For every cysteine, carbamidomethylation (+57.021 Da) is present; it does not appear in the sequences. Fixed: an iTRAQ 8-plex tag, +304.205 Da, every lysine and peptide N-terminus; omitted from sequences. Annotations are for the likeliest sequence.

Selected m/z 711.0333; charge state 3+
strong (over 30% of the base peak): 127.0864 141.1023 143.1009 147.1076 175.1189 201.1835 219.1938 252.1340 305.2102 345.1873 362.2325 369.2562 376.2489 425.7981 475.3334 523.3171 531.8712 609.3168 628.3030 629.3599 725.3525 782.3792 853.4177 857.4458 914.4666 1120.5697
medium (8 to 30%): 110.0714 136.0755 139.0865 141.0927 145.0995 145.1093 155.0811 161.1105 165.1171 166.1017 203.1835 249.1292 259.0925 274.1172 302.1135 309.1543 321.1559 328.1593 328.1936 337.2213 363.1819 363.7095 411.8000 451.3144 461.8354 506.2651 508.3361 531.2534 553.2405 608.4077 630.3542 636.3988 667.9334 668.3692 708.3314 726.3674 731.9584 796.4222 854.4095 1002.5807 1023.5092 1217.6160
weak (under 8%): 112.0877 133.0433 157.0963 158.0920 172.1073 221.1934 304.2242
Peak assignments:
- 175.12: y(1)
- 345.19: y(3)
- 531.25: y(5)
- 628.30: y(6)
- 725.35: y(7)
- 363.18: y(7)++
- 782.38: y(8)
- 853.42: y(9)
- 1023.51: y(11)
- 1120.57: y(12)
- 1217.62: y(13)
- 609.32: y(13)++
- 362.23: b(1)
- 629.36: b(4)
- 857.45: b(6)
- 914.47: b(7)
- 158.09: y(1)-NH3
- 328.16: y(3)-NH3
- 708.33: y(7)-NH3
- 252.13: int. GPP
- 309.15: int. GPPG
- 553.24: int. PP(+15.99)GPMG
- 112.09: immonium R-NH3
- 305.21: whole tag
Putative peptide: GPP(+15.99)GPMGPPGLAGPPGEP(+15.99)GR
How sure: leaning

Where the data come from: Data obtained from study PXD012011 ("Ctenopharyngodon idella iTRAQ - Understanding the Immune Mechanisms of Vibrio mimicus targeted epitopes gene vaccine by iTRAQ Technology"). Origin (species): Ctenopharyngodon idella. The proteins had been digested by trypsin. For these measurements the instrument was Q Exactive.